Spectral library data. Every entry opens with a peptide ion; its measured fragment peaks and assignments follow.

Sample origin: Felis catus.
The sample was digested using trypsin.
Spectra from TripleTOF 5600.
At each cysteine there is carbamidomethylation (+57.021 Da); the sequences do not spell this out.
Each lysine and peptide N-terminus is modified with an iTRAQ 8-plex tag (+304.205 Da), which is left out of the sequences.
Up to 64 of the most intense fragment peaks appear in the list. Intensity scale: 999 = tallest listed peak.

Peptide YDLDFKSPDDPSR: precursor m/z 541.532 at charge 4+
110.07   349, 136.08   366 immonium Y, 139.09   87, 141.09   91, 143.11   191
145.11   190, 147.11   65, 149.12   66, 157.10   64 SP-CO internal, 158.09   85 y(1)-NH3
159.10   45, 161.11   56, 163.11   51, 175.12   253 y(1), 185.09   71 SP internal
201.12   47 DL-CO internal, 201.18   172, 203.19   66, 205.19   72, 219.19   106
229.12   66 DL internal, 235.11   56, 245.13   44 y(2)-NH3, 249.16   55, 272.14   68
278.18   121, 289.16   47, 305.21   248 whole tag, 305.21   115, 328.12   68 PDD internal
329.19   66, 341.20   83 y(3)-H2O, 342.18   106 y(3)-NH3, 359.20   999 y(3), 381.15   55
388.28   69, 390.30   56, 399.72   157, 417.30   50, 418.29   418
435.20   80, 440.28   99 a(1), 452.23   147, 461.30   51, 468.27   290 b(1)
474.23   147 y(4), 565.31   142, 583.30   706 b(2), 589.23   45, 589.26   94 y(5)
615.33   50, 686.31   259, 686.31   70 y(6), 686.33   99, 696.38   62 b(3)
696.41   47, 728.37   186, 773.34   156 y(7), 811.41   381 b(4), 827.44   135
999.48   146, 1070.52   65, 1070.55   55, 1620.87   99
Assignment confidence: confident

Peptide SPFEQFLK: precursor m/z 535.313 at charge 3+
101.07   49 immonium Q, 102.05   87 immonium E, 103.05   37, 129.07   76, 129.10   47
136.07   47, 139.09   66, 141.09   84, 143.10   96, 143.11   83
145.10   155, 147.11   94, 149.12   77, 157.10   43, 159.09   79
201.18   325, 203.18   162, 205.19   171, 215.12   55, 217.13   168 PF-CO internal
219.19   184, 221.19   115, 223.20   113, 230.13   35, 231.11   55
233.13   36, 233.17   64, 240.10   125, 245.13   133 PF internal, 258.11   66
277.12   47 FE internal, 305.21   125 whole tag, 362.23   113, 364.24   49 a(1), 373.23   44
374.17   71 PFE internal, 374.23   931, 376.25   59, 391.24   43, 392.24   999 b(1)
427.30   44, 450.31   54, 451.32   917 y(1), 452.30   36, 452.33   41
471.28   45 b(2)-H2O, 477.26   43, 489.30   51 b(2), 502.23   49 PFEQ internal, 564.40   402 y(2)
608.36   167 a(3), 636.36   361 b(3), 636.39   82, 711.44   40, 711.46   117 y(3)
711.49   70, 723.40   65, 737.42   43, 765.40   283 b(4), 865.49   40
893.43   52, 893.46   219 b(5), 893.49   116, 1131.54   77
Assignment confidence: confident

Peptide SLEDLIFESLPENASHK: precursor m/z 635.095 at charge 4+
110.07   180 immonium H, 136.08   61, 139.09   51, 141.10   78, 145.10   56
149.12   55, 159.09   93, 173.13   49, 175.12   66, 185.16   54
199.11   81, 201.18   167, 203.18   84, 205.19   85, 219.19   108
221.19   60, 227.10   100, 233.16   61, 243.11   54, 249.13   142
276.14   47, 277.12   156 FE internal, 305.21   163 whole tag, 323.22   67, 341.15   114 PEN internal
346.14   124, 358.16   50 LED internal, 374.23   73, 384.19   51, 392.24   166 b(1)
418.30   70, 420.24   51, 430.75   47 y(5)^2+, 434.25   64, 434.26   93
451.32   351 y(1), 505.33   81 b(2), 543.78   90, 588.38   165 y(2), 620.36   52
648.34   90, 648.36   74, 675.39   96, 675.41   98 y(3), 685.43   114
719.41   59, 728.42   57 y(4)-H2O, 746.45   49 y(4), 749.39   999 b(4), 750.38   90
773.41   71, 777.39   61, 777.41   59, 778.39   75, 862.44   95
862.48   396 b(5), 863.50   80, 890.46   47, 890.49   47, 975.56   139 b(6)
1086.55   75, 1086.58   80 y(7), 1086.59   209, 1286.69   52 y(9)
Assignment confidence: confident